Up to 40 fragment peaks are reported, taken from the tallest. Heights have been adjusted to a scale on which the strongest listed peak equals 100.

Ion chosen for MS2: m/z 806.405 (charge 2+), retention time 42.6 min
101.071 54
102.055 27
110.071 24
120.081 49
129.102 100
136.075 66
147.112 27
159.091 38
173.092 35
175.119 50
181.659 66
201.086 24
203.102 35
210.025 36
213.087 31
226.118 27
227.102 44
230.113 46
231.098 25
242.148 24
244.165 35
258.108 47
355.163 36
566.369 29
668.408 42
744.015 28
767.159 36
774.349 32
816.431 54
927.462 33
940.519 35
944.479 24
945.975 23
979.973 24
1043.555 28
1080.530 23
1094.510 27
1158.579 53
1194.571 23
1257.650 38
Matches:
#1 [Carbamidomethyl]-APEVDVQGPEWSLK - 0.65
Assignments: 101.07 is a1, 102.06 is immonium E, 129.10 is y1-H2O, 147.11 is y1, 159.09 is immonium W, 226.12 is b2, 355.16 is b3, 816.43 is y7, 927.46 is y8-NH3, 944.48 is y8, 1043.56 is y9, 1158.58 is y10, 1257.65 is y11

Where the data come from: Taxon: Mus musculus. Recorded for this sample: material: keratinocytes; genotype: Cre-inducible TurboID-MAP3K1 transgenic. Cleaved with trypsin. The measurements used Orbitrap Eclipse as the mass spectrometer and HCD for fragmentation.